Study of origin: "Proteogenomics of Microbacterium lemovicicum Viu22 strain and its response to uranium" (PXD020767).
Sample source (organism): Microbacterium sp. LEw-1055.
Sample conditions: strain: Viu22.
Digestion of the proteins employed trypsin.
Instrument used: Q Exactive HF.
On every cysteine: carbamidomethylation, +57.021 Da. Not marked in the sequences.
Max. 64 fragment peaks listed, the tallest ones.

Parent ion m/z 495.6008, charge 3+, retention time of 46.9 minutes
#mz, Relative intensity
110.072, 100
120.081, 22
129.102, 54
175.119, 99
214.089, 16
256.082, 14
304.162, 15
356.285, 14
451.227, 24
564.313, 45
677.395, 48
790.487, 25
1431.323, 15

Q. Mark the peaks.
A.
175.12 → y1
304.16 → y2
451.23 → y3
564.31 → y4
677.40 → y5
790.49 → y6
110.07 → immonium H
120.08 → immonium F

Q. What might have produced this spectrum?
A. {"KGENHEILLFER": "99%"}

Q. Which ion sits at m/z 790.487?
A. The peak at m/z 790.487 is the ion y6, which here means the last 6 residues (ILLFER), charge 1+.